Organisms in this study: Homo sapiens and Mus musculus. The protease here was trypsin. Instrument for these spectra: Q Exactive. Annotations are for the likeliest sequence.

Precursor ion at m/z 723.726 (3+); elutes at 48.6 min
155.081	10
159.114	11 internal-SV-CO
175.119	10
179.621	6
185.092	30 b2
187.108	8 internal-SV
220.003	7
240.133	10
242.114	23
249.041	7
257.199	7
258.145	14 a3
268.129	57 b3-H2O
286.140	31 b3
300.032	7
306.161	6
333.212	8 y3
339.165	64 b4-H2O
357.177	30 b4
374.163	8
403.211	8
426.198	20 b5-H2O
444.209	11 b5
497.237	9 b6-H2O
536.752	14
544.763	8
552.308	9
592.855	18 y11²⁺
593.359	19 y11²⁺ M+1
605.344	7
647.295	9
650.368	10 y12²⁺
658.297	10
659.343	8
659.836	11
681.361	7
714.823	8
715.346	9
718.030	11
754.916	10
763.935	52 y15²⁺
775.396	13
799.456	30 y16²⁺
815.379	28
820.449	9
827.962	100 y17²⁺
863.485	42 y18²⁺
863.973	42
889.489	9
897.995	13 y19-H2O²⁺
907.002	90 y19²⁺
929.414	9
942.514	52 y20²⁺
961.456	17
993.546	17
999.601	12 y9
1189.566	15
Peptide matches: {"(ac)-AATASAGAGGIDGKPRTSPKSVK": 0.99}
Calculated monoisotopic mass: 2168.1549 Da | Intensity explained: 65% | Bonds covered: 11 of 22 | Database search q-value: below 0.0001 | Organism: Homo sapiens | Measured neutral mass: 2168.156 Da | Order not fixed by the main ion series: A1-A2, G9-I11, G13-K14, P15-K20, S21-K23